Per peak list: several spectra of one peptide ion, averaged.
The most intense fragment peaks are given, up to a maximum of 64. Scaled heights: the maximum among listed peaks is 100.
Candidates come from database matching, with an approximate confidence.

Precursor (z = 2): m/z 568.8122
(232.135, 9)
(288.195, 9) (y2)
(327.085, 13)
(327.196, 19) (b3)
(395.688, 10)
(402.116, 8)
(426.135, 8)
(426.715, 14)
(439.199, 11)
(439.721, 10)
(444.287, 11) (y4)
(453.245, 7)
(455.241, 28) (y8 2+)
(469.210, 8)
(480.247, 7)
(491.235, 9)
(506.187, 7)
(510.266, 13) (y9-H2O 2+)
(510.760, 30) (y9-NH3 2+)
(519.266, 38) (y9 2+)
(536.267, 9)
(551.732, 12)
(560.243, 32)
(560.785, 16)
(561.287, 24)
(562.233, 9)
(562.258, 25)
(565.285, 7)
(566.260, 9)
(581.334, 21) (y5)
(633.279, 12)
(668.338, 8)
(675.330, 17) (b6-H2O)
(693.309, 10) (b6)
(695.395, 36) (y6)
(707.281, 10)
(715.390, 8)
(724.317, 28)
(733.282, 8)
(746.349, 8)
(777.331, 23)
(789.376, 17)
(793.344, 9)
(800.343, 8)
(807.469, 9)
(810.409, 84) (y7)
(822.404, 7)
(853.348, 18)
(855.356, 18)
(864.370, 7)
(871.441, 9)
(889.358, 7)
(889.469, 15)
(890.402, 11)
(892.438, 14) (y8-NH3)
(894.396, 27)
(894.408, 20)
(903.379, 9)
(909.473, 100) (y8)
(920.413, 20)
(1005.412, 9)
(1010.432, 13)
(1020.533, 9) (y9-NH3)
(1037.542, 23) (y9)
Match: VQVDNHGVLR (0.99)
Mods: none | Backbone bonds with an ion: 7 of 9 | Order taken from the database: G7-V8, L9-R10

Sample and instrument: Origin (species): Zea mays. Precursor fragmentation: CID.